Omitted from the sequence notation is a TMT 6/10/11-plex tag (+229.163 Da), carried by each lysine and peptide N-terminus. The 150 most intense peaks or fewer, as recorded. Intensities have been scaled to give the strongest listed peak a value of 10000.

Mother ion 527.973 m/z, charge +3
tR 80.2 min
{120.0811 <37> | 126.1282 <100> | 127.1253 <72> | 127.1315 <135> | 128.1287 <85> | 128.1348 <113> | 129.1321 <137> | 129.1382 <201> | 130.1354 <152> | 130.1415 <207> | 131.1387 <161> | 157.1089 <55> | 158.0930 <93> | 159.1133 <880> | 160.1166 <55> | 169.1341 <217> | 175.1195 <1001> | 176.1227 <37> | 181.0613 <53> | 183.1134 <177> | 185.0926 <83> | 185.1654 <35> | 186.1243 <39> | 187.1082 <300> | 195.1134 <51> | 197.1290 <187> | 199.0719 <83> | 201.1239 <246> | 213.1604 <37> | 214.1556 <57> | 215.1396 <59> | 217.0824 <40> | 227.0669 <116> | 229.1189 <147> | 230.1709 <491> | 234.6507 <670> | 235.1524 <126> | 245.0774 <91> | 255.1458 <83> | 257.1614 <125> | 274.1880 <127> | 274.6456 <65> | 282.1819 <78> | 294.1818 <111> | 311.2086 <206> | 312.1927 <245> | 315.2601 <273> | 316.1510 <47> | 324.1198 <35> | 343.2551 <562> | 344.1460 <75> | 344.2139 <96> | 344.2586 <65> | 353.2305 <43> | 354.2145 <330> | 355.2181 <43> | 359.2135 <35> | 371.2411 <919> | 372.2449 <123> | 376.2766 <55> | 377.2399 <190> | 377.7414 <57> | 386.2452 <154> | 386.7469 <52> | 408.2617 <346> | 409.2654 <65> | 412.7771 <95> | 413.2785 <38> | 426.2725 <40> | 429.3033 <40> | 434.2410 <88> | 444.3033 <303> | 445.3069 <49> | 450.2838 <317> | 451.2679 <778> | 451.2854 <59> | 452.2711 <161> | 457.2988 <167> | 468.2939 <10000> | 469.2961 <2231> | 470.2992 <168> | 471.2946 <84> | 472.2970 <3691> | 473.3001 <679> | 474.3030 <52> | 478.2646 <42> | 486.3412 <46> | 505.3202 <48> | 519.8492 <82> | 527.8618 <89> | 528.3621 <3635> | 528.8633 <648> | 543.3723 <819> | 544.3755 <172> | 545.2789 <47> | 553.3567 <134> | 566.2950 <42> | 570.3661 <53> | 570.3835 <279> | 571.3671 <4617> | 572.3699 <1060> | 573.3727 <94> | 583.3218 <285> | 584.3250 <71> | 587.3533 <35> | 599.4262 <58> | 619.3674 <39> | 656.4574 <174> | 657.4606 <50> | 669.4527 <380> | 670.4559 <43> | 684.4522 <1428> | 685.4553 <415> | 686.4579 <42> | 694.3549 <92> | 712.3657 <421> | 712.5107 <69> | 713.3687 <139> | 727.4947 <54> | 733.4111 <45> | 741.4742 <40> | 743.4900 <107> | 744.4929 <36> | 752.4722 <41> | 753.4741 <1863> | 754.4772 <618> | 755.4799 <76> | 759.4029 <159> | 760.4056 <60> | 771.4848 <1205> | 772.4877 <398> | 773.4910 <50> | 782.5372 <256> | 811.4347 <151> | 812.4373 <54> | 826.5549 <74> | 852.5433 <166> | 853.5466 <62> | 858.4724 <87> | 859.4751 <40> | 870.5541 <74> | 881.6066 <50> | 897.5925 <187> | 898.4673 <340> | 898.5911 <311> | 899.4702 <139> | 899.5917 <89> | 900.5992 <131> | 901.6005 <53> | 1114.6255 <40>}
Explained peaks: 468.2939: y4, 571.3671: b3, 472.2970: b2, 469.2961: y4 M+1, 753.4741: b5-18, 684.4522: b4, 771.4848: b5, 572.3699: b3 M+1, 175.1195: y1, 371.2411: y3, 159.1133: internal SV-28, 543.3723: a3, 451.2679: y4-17, 473.3001: b2 M+1, 234.6507: y4^2, 754.4772: b5-18 M+1, 343.2551: b1, 230.1709: whole tag, 712.3657: y6, 685.4553: b4 M+1, 772.4877: b5 M+1, 898.4673: y8, 354.2145: y3-17, 450.2838: y4-18, 444.3033: a2, 187.1082: internal SV, 583.3218: y5, 315.2601: a1, 201.1239: internal IS, 169.1341: internal PV-28, 130.1415: reporter, 129.1382: reporter, 197.1290: internal PV, 183.1134: internal IS-18, 656.4574: a4, 544.3755: a3 M+1, 470.2992: y4 M+2, 852.5433: b6-18, 131.1387: reporter, 452.2711: y4-17 M+1, 130.1354: reporter, 811.4347: y7, 229.1189: internal EV, 713.3687: y6 M+1, 899.4702: y8 M+1, 129.1321: reporter, 127.1315: reporter, 553.3567: b3-18, 274.1880: y2, 235.1524: y4^2 M+1, 257.1614: y2-17, 372.2449: y3 M+1, 227.0669: internal ED-18, 128.1348: reporter, 294.1818: internal PPV, 743.4900: a5, 126.1282: reporter, 573.3727: b3 M+2, 158.0930: y1-17, 694.3549: y6-18, 245.0774: internal ED, 128.1287: reporter, 755.4799: b5-18 M+2, 344.1460: internal VED, 870.5541: b6, 127.1253: reporter, 584.3250: y5 M+1, 344.2586: b1 M+1, 853.5466: b6-18 M+1, 451.2854: y4-18 M+1, 157.1089: y1-18, 160.1166: internal SV-28 M+1, 812.4373: y7 M+1, 474.3030: b2 M+2, 195.1134: internal PP, 657.4606: a4 M+1, 773.4910: b5 M+2, 445.3069: a2 M+1, 316.1510: internal SVE, 355.2181: y3-17 M+1, 353.2305: y3-18, 566.2950: y5-17, 686.4579: b4 M+2, 217.0824: internal ED-28, 1114.6255: b8, 186.1243: y3^2, 213.1604: internal VI, 176.1227: y1 M+1, 744.4929: a5 M+1, 185.1654: internal VI-28
Likeliest peptide: IEVISVEDPPVR
Probability correct: 99%
Competing matches: none
PTMs: only the fixed ones; Chemical formula: C68[13C]4H121N16[15N]O22; Calculated monoisotopic mass: 1580.8977 Da; Backbone bonds with an ion: 11 of 11; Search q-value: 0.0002; Observed mass: 1580.897 Da
Another precursor seems to contribute: NLIVLVR/2 at m/z 528.36, with 457.2988: b2, 486.3412: y4, 570.3835: b3, 599.4262: y5, 669.4527: b4, 712.5107: y6, 782.5372: b5, 881.6066: b6

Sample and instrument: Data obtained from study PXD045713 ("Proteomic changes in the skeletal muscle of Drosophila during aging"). The sample under study is from Drosophila melanogaster. Conditions of this sample: run type: fraction series; strain: w1118; material: thorax (skeletal muscle), male; mixed conditions: age 1 week and 8 weeks; fraction: 14. The digestion used trypsin. The measurements used Orbitrap Fusion as the mass spectrometer and HCD for fragmentation.